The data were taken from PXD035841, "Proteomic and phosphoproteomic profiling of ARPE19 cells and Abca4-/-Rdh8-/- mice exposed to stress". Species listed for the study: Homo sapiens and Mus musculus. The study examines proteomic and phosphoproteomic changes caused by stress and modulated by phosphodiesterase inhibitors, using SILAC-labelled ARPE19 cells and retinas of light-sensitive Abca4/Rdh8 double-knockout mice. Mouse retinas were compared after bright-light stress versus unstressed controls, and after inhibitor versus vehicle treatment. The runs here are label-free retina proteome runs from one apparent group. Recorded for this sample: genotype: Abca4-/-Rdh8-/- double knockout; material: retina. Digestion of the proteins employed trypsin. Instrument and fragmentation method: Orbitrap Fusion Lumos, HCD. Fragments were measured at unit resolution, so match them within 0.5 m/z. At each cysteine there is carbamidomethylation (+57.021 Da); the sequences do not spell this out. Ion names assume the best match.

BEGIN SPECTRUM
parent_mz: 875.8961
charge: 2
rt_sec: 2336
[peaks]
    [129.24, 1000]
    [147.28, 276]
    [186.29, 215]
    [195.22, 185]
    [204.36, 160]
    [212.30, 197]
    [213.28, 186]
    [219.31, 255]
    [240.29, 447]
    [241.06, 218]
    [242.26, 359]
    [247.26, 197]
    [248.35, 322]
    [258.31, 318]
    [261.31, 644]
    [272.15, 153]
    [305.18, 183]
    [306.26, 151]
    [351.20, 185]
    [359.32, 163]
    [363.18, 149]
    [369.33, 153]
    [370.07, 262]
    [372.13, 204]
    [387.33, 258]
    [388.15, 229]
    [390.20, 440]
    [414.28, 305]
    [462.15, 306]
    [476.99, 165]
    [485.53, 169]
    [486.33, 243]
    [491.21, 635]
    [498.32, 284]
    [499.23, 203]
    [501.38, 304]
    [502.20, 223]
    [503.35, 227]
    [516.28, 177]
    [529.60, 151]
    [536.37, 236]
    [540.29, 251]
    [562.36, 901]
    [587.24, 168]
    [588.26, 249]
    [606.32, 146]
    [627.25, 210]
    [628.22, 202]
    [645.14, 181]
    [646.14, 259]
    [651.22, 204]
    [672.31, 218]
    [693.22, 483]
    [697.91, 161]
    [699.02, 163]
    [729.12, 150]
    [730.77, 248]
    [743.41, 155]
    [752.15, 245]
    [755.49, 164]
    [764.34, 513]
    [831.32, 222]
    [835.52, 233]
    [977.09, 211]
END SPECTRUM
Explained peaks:
y(1) +K 147.28
y(2) +G 204.36
y(3) +G 261.31
y(4) +E 390.20
y(5) +T 491.21
y(6) +A 562.36
y(7) +M 693.22
y(8) +A 764.34
y(9) +A 835.52
b(2) +KE 258.31
b(3) +E 387.33
b(4) +E 516.28
y(1)-H2O 129.24
y(2)-H2O 186.29
b(2)-H2O 240.29
b(3)-H2O 369.33
b(4)-H2O 498.32
b(5)-H2O 627.25
a(3) 359.32
Possible peptides: {"KEEEEEAAAAMATEGGK": 0.99}
PTMs: none | Monoisotopic mass: 1749.7727 Da | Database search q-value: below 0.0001 | Protein match: Transcription factor Sp4 (Sp4, Q62445)